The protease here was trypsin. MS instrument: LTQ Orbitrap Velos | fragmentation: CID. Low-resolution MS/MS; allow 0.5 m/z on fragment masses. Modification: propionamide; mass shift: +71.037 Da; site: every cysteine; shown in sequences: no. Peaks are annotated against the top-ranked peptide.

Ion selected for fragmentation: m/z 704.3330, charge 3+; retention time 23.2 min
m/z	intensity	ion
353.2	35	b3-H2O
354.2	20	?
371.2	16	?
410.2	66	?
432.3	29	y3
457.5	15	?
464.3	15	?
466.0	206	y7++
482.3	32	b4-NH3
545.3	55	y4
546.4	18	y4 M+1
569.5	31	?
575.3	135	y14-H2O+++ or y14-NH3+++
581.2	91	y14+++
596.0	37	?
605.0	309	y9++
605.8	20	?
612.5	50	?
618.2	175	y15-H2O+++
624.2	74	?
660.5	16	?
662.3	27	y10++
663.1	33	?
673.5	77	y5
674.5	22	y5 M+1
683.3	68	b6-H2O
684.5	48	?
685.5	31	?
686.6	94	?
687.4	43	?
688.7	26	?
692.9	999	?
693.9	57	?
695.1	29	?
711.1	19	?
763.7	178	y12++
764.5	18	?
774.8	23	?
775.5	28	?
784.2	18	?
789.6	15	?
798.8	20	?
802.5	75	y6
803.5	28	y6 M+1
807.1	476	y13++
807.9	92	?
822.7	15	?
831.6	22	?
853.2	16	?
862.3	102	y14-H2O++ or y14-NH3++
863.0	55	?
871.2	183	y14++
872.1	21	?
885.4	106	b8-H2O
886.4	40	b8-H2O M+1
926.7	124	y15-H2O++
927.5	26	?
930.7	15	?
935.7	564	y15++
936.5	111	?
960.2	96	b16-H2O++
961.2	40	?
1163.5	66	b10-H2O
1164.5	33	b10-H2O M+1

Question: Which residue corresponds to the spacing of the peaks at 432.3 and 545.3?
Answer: The separation is 113.0, consistent with leucine or isoleucine (L/I) at residue mass 113.1.

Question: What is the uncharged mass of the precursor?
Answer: In daltons, 2109.977, from (m/z − 1.00728) × 3.

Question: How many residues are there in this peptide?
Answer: It contains 17 residues.

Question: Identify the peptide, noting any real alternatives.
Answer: QIEQSDSDYDKEKLQER, 0.99

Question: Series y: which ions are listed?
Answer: y3, y4, y5, y6, y7, y9, y10, y12, y13, y14 and y15.

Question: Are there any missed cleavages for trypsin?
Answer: 2 missed: after K11 and K13.

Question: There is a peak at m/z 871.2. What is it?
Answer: What appears at m/z 871.2 is y14++, namely the last 14 residues (QSDSDYDKEKLQER), charge 2+.